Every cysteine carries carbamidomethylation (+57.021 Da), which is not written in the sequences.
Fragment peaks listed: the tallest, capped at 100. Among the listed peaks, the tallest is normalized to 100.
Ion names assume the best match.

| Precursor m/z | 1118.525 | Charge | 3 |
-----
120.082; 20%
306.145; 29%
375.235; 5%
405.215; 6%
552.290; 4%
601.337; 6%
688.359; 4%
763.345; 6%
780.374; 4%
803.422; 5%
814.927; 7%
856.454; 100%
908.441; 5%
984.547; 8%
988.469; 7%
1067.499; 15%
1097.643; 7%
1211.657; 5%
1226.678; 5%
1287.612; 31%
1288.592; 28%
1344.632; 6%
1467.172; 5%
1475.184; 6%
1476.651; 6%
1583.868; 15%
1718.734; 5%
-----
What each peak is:
375.235,y3
601.337,y5
688.359,y6
856.454,y8
984.547,y9
1097.643,y10
1226.678,y11
908.441,y17++
988.469,y18++
1067.499,y20++
1287.612,y24++
1344.632,y25++
1475.184,y27++
306.145,b3
405.215,b4
552.290,b5
780.374,b7
763.345,b7-NH3
120.082,Imm-F
Possible peptides:
1. TGFVFNNPNQTSACGCGESVELKPASPESLR	very strong, 99%
Monoisotopic mass: 3352.5452 Da
Cleavages seen: 15 of 30
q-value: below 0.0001
Taxon: Brucella abortus

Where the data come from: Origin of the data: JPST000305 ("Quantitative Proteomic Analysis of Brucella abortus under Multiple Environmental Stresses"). The sample material stems from Brucella abortus. Experimental condition: strain: 104-M; material: cells. Peptides were generated by digestion with trypsin. The instrument was Q Exactive.